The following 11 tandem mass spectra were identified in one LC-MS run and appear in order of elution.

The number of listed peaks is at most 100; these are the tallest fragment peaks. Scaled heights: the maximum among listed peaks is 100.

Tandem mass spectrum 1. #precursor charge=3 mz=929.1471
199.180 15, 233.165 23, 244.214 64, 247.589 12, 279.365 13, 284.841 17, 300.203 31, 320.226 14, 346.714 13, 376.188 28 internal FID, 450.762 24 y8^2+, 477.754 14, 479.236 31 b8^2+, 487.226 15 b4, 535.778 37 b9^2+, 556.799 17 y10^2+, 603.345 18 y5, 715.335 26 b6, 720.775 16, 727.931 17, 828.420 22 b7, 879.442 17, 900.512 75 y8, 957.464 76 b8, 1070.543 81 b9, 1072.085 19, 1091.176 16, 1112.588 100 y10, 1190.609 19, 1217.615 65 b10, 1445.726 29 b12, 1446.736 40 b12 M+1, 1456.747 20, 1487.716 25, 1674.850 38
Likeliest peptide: RSNEVEIEIFIDVEPDPSIQTVQK
Estimated confidence: probable, 90%

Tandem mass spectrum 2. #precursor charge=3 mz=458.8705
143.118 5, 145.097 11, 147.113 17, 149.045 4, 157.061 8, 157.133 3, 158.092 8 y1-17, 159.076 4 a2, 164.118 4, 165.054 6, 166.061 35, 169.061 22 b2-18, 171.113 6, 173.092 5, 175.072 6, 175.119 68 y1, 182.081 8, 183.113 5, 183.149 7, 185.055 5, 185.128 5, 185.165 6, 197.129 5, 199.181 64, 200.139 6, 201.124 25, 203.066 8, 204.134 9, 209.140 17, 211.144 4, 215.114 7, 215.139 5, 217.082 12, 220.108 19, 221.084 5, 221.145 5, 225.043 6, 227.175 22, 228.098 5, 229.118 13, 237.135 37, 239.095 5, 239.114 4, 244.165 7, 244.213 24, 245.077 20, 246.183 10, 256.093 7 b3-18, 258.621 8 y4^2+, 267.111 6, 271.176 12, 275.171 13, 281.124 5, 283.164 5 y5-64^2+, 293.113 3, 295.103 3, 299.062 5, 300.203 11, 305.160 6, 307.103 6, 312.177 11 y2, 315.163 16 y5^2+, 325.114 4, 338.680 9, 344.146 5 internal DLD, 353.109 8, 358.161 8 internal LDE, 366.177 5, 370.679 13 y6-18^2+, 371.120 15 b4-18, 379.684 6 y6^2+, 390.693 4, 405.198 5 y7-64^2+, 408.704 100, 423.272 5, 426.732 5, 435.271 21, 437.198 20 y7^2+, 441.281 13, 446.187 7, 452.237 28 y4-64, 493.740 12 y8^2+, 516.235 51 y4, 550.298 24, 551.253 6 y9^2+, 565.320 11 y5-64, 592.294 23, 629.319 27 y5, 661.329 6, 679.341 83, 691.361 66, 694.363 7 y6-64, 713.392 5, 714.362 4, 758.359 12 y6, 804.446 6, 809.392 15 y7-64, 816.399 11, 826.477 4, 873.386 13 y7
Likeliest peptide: EGSDLDELGM[+15.9949]HR
Estimated confidence: confident, 99%

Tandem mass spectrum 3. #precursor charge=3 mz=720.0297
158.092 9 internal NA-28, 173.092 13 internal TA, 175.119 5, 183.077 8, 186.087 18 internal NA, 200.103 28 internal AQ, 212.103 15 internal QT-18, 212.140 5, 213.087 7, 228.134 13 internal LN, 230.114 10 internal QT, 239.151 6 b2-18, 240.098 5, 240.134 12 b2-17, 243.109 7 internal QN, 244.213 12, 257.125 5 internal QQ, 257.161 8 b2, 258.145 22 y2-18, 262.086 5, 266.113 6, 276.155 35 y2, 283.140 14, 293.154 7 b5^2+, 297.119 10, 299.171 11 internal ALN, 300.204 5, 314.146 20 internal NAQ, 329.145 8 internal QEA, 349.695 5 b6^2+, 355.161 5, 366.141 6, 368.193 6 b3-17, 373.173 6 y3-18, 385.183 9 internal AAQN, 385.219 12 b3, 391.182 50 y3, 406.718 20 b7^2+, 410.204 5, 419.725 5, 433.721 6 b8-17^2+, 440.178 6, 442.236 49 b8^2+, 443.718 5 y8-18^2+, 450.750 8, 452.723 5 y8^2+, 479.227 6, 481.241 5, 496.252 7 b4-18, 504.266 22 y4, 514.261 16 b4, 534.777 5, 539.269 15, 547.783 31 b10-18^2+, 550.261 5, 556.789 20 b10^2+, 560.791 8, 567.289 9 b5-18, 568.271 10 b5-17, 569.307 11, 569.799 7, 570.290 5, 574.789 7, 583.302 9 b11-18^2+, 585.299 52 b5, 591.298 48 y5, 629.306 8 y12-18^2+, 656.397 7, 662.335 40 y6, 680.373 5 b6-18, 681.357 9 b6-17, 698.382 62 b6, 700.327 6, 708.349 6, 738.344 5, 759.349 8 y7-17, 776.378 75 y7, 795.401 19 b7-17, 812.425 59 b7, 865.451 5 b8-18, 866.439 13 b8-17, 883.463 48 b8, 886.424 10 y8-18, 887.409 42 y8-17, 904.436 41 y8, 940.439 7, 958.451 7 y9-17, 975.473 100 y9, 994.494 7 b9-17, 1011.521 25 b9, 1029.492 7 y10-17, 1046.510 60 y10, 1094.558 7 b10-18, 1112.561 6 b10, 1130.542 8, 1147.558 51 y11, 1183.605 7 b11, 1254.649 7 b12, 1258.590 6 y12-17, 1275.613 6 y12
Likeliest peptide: KQQEALNAQTAAQNASIDEK
Estimated confidence: confident, 99%

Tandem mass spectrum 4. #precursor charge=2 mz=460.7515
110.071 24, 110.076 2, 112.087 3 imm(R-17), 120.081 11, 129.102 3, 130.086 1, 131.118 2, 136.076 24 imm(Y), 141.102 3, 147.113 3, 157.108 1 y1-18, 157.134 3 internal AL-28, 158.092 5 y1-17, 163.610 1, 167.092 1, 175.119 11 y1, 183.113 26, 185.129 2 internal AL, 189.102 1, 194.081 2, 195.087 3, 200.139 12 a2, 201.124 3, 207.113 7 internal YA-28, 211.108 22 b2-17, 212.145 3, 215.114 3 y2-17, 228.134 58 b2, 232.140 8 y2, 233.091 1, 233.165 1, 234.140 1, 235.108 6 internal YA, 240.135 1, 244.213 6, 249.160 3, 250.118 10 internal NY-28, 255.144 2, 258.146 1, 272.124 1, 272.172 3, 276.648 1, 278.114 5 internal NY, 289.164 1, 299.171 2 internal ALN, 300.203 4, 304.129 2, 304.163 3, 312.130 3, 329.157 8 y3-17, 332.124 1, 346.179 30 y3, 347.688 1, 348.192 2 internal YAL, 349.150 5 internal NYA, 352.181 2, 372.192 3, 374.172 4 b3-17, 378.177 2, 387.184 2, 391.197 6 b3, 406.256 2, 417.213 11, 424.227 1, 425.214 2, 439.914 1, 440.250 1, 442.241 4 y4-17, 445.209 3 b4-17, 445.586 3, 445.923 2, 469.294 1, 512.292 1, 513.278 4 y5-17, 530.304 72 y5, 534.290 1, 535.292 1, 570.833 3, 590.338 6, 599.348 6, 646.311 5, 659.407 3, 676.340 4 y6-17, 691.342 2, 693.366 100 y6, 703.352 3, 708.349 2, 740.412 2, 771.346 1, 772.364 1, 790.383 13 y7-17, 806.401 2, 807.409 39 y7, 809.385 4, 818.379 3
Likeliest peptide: LNYALNGR
Estimated confidence: confident, 99%

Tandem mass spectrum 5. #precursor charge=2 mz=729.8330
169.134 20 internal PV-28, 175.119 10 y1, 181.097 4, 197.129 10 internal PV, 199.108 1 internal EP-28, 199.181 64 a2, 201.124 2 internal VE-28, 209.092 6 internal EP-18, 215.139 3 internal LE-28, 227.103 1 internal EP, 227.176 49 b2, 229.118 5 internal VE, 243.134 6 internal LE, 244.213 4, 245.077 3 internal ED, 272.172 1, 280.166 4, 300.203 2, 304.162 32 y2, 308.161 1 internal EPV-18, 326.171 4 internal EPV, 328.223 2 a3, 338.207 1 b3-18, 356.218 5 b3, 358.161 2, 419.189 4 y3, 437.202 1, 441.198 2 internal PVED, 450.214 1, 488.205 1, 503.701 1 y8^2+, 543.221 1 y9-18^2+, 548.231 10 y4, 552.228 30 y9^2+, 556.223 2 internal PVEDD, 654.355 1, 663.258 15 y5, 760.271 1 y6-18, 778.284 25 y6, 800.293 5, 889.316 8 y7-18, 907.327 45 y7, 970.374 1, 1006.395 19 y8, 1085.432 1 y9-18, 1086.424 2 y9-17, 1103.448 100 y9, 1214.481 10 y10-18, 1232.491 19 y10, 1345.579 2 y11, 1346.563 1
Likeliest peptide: LLEPVEDDEDER
Estimated confidence: confident, 99%

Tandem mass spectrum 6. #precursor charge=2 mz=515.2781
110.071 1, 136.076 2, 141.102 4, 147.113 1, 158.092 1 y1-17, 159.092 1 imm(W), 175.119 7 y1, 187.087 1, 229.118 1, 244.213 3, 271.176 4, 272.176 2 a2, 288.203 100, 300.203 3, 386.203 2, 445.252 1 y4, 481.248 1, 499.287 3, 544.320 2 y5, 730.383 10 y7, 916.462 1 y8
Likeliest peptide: LWGEVAQAR
Estimated confidence: confident, 99%

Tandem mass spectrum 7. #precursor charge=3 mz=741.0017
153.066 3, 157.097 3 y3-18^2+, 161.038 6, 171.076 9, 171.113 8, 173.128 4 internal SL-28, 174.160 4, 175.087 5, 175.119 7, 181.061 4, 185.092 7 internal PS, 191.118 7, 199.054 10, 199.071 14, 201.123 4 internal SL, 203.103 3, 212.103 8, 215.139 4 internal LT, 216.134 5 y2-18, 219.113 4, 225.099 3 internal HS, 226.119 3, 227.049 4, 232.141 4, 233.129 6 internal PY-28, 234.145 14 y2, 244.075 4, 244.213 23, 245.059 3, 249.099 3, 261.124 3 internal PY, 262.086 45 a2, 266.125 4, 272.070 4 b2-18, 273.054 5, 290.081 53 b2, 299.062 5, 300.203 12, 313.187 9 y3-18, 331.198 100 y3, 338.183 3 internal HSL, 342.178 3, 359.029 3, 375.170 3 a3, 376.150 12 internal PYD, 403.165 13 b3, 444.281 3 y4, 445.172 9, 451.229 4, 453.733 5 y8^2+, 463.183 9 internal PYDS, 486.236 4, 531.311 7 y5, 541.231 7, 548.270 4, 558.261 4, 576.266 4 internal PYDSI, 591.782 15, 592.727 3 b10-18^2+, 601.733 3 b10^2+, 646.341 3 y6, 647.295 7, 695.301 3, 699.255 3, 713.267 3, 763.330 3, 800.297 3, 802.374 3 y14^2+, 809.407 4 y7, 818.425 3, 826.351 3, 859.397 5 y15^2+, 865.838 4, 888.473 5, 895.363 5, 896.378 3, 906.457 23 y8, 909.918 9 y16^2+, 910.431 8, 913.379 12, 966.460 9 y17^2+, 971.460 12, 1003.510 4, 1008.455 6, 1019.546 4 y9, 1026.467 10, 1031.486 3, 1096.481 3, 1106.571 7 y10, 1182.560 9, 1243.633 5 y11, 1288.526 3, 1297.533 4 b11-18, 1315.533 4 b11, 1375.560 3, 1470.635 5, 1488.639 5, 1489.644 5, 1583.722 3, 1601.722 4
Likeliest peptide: C[+57.0215]ELTNC[+57.0215]AEHSLPYDSIPSK
Estimated confidence: confident, 99%

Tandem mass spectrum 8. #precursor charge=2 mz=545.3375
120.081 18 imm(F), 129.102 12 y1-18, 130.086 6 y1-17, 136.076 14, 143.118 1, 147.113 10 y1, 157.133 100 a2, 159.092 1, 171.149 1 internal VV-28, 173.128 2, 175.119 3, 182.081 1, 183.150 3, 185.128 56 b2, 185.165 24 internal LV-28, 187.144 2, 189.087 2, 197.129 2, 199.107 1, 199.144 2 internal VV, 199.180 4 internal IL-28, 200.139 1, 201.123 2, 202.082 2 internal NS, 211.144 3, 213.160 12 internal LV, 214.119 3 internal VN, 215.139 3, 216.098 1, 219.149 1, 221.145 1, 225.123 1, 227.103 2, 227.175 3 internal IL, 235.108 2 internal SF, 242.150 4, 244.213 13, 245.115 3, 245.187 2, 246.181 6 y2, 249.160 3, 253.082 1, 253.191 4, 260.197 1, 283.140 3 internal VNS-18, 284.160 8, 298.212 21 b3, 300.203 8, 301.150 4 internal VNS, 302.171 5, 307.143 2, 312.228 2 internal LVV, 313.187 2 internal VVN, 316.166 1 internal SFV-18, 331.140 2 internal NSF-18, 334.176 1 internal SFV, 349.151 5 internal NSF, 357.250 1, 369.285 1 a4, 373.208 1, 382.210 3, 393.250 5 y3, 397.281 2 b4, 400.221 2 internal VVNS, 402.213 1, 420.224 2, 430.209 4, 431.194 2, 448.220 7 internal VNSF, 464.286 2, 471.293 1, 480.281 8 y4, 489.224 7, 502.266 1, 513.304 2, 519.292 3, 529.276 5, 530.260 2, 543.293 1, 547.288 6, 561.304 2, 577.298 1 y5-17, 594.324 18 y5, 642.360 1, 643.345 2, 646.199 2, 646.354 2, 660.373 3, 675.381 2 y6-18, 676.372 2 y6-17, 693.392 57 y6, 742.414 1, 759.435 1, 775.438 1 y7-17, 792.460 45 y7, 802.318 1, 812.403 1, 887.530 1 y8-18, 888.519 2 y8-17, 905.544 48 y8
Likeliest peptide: AILVVNSFVK
Estimated confidence: confident, 99%

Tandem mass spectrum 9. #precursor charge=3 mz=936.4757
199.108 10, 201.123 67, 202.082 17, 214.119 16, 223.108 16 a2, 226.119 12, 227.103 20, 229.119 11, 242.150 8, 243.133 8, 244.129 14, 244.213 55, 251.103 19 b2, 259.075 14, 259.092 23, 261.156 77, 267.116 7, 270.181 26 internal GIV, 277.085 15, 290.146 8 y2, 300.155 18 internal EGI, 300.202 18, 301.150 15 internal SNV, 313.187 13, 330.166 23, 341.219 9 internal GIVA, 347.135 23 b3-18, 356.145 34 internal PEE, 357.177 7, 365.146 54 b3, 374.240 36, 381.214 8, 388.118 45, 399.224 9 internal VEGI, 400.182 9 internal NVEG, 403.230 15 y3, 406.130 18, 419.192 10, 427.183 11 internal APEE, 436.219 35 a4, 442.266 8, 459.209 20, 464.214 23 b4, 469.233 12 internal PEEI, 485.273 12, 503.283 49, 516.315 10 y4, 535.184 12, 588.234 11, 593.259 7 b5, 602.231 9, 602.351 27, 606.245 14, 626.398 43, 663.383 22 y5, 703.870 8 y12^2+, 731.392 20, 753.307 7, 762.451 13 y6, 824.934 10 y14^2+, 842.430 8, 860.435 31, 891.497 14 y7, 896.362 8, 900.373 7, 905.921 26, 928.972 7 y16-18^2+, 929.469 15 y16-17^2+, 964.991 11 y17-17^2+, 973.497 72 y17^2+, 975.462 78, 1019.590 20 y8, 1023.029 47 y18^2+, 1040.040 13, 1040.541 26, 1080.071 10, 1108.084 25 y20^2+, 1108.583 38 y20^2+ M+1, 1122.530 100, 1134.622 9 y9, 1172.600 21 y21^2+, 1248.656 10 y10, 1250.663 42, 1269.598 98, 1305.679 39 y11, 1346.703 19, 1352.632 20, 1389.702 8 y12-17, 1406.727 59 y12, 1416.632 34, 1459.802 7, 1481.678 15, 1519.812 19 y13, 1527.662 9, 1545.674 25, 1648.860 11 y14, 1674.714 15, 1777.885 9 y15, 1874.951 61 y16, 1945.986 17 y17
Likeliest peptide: YSNVEGIVAPEEITGNDKEVFILDR
Estimated confidence: confident, 99%

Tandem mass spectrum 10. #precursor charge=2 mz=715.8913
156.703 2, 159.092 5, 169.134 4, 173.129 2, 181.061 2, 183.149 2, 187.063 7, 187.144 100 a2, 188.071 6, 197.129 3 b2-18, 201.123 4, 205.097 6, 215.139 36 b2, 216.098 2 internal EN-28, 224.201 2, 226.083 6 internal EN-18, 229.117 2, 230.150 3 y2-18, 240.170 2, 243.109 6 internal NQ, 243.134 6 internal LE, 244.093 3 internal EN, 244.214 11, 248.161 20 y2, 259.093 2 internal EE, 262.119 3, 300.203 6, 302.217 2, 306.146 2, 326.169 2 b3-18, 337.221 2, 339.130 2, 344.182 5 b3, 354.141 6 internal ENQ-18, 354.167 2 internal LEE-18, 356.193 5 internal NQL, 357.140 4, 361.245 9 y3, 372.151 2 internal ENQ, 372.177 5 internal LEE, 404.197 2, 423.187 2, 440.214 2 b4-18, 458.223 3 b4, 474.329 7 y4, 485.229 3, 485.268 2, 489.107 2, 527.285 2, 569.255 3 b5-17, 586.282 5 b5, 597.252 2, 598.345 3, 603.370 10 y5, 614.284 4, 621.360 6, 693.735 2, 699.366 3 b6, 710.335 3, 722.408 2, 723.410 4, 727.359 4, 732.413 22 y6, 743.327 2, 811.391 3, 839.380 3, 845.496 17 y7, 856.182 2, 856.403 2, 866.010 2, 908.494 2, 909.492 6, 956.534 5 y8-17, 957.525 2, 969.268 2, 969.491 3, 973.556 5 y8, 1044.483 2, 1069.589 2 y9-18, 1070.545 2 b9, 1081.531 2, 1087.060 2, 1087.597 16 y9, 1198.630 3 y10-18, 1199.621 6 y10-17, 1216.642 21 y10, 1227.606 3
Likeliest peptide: TLENQLEELITK
Estimated confidence: confident, 99%

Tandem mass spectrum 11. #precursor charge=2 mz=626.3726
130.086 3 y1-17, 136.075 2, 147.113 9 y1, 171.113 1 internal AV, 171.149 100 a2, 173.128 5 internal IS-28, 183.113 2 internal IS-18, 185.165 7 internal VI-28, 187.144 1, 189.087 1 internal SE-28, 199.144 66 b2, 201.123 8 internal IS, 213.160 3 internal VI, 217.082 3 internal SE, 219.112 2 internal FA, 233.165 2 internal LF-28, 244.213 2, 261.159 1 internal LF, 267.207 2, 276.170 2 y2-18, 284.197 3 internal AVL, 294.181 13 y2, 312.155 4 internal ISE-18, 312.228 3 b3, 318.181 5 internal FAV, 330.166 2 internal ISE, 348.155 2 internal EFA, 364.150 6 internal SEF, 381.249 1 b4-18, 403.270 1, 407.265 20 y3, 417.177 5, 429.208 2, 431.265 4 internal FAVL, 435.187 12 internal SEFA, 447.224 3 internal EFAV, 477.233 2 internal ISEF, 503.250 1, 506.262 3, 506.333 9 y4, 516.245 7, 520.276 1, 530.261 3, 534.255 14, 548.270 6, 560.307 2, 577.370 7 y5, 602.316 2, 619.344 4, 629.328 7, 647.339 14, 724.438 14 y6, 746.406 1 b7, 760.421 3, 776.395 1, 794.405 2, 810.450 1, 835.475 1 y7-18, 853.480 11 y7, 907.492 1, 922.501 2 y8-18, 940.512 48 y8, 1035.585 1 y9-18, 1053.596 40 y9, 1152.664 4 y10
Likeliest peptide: VVISEFAVLFK
Estimated confidence: confident, 99%

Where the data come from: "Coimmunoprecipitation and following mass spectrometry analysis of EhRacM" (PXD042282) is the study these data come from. Origin (species): Entamoeba histolytica HM-1:IMSS. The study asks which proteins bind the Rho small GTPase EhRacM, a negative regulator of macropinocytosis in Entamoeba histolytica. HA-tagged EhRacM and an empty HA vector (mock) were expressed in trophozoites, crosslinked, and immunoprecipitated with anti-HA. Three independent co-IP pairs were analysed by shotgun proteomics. DSP crosslinking, anti-HA agarose immunoprecipitation, HA-peptide elution; SP3 cleanup, reduction/alkylation, on-bead trypsin digestion; nanoLC C18 reverse-phase, Orbitrap Fusion Lumos DDA with HCD; Mascot/Scaffold search. Experimental condition: strain: HM-1:IMSS; material: trophozoites; genotype: empty vector (pEhEx-HA mock); treatment: DSP crosslinking; medium: BIS medium; extract: anti-HA co-immunoprecipitation eluate. Cleaved with trypsin. Instrument used: Orbitrap Fusion Lumos.